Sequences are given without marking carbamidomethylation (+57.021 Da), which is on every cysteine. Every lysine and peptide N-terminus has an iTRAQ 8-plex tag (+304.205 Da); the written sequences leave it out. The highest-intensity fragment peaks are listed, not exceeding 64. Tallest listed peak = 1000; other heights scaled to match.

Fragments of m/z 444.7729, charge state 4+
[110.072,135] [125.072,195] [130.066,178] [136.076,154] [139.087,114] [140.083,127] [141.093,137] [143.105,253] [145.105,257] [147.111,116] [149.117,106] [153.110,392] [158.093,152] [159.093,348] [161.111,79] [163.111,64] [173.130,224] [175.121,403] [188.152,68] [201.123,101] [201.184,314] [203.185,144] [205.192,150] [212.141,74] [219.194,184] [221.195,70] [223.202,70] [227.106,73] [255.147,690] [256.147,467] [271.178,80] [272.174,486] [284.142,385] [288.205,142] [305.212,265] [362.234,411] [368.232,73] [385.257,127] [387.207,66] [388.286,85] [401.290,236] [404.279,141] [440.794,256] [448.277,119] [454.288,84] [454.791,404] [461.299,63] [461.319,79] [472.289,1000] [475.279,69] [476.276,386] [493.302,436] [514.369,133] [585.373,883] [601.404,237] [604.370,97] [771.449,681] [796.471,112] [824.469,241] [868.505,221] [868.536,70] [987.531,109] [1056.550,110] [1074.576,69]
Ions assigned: y1 (175.121), y2 (272.174), y3 (385.257), y4 (472.289), y5 (585.373), y6 (771.449), y7 (868.505), b1 (362.234), b2 (476.276), b3(2+) (454.791), y1-NH3 (158.093), y2-NH3 (255.147), y3-NH3 (368.232), a2 (448.277), int(IS-CO) (173.130), int(IS) (201.123), int(PW-CO) (256.147), int(PW) (284.142), immonium W (159.093), tag ion (305.212)
Interpretation: GNKPWISLPR (high)
Modified residues: only the fixed ones; Molecular formula: C68[13C]14H134N22[15N]2O19; Share of listed intensity explained: 55%; Cleavages seen: 9 of 9; Species: Felis catus; Order not fixed by the main ion series: none

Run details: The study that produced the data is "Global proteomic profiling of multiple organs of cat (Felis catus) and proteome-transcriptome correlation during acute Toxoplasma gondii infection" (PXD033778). Source organism: Felis catus. Recorded for this sample: time: 7 days post-infection. Protein digestion was performed with trypsin. Spectrometer: TripleTOF 5600.